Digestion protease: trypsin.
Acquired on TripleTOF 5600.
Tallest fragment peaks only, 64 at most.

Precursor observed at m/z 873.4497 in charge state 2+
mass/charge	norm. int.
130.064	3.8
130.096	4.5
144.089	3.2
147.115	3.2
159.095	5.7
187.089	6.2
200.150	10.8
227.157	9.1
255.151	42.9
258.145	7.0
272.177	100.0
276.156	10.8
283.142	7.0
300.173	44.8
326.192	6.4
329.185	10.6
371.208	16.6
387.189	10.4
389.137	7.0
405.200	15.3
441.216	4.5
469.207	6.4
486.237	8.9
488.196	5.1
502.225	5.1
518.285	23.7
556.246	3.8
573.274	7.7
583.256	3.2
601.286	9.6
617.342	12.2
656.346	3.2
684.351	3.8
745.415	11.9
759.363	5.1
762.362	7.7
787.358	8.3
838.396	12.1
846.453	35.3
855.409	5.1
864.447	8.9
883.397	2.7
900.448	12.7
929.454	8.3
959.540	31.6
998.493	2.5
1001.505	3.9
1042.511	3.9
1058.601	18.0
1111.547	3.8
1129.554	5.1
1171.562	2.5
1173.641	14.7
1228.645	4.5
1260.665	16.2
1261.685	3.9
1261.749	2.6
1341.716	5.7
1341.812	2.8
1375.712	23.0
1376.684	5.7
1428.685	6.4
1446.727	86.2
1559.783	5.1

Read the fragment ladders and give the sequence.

The neutral mass calculated from the precursor m/z 873.4497 and charge 2+ is 1744.885 Da.

From a start of water plus a proton (19.018), the y ions read from the C-terminal end:
y1 147.115: +128.097 = K
y2 276.156: +129.041 = E
y3 405.200: +129.044 = E
y4 518.285: +113.085 = L/I
y5 617.342: +99.057 = V
y6 745.415: +128.073 = Q
y7 846.453: +101.038 = T
y8 959.540: +113.087 = L/I
y9 1058.601: +99.061 = V
y10 1173.641: +115.040 = D
y11 1260.665: +87.024 = S
y12 1375.712: +115.047 = D
Between the last y ion and the whole peptide (MH+): 370.18 = a gap, not read here

Here is the b series, read from the N-terminus and starting from a proton (1.007):
b2 300.173: +299.166 = a gap that may be L/I + W (this step gives no order)
b3 371.208: +71.035 = A
b4 486.237: +115.029 = D
b5 573.274: +87.037 = S
b7 787.358: +214.084 = a gap that may be D + V (this step gives no order)
b8 900.448: +113.090 = L/I
b9 1001.505: +101.057 = T
b10 1129.554: +128.049 = Q
b12 1341.716: +212.162 = a gap that may be L/I + V (this step gives no order)
Gap from the last b ion to MH+ - H2O: 386.17 = a gap, not read here

Combined: <299.166>ADSDVLTQVLEEK. These steps give only the mass of each gap. L is written for L/I.

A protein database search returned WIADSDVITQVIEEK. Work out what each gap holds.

WI accounts for the 299.166 gap (calc. 299.163).
Peptide mass: 1744.888 Da (calculated).

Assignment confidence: confident
Matched peaks:
a2 272.177
y13 1446.727
b2 300.173
y7 846.453
y8 959.540
y4 518.285
y12 1375.712
y9 1058.601
b3 371.208
y11 1260.665
y3 405.200
y10 1173.641
b8 900.448
y5 617.342
y6 745.415
y2 276.156
TQV internal 329.185
y3-H2O 387.189
b4 486.237
p-H2O++ 864.447
b7 787.358
b5 573.274
y2-H2O 258.145
b12 1341.716
b10 1129.554
b11 1228.645
b9 1001.505
b10-H2O 1111.547
y1 147.115